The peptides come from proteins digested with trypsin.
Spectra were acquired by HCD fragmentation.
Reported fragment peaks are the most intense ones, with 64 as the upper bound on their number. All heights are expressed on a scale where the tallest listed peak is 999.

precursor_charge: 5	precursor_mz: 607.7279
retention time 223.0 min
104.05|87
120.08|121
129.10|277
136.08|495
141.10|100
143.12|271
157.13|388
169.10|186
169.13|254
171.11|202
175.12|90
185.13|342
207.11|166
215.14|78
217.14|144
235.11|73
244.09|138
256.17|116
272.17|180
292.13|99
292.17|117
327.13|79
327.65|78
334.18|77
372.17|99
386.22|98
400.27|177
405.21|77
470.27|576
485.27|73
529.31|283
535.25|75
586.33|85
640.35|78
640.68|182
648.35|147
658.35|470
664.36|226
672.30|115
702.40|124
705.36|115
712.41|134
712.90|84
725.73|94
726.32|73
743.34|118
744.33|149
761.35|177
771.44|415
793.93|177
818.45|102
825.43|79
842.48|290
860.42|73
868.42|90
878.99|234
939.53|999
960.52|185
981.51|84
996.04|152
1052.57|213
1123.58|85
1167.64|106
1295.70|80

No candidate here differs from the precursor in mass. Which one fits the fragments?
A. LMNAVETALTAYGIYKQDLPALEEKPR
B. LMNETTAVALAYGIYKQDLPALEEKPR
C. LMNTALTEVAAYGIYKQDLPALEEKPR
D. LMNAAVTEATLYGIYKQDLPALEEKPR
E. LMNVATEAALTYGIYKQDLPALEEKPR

Answer: B, LMNETTAVALAYGIYKQDLPALEEKPR. b and y ions that find a matching peak: 20 for A, 23 for B, 20 for C, 18 for D and 18 for E.

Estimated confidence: 0.99
Explained peaks:
104.05,imm. M
136.08,imm. Y
141.10,internal-PA-CO
143.12,internal-AV-CO
157.13,internal-AL-CO
169.10,internal-PA
171.11,internal-AV
175.12,y1
185.13,internal-AL
207.11,internal-AY-CO
217.14,a2
235.11,internal-AY
244.09,internal-NE
256.17,internal-ALA
272.17,y2
292.13,internal-AYG
292.17,internal-YK
334.18,internal-YGI
386.22,y6²⁺
400.27,y3
405.21,internal-LAYG
470.27,y8²⁺
485.27,internal-KQDL
529.31,y4
535.25,internal-YKQD
586.33,y15³⁺
640.35,y5-H2O
640.68,y16³⁺
648.35,y11²⁺
658.35,y5
664.36,y17³⁺
672.30,b6-H2O
725.73,y19³⁺
743.34,b7-H2O
744.33,b7-NH3
761.35,b7
771.44,y6
793.93,y13²⁺
842.48,y7
860.42,b8
878.99,y15²⁺
939.53,y8
960.52,y16²⁺
996.04,y17²⁺
1123.58,b21-H2O²⁺
1167.64,y10
1295.70,y11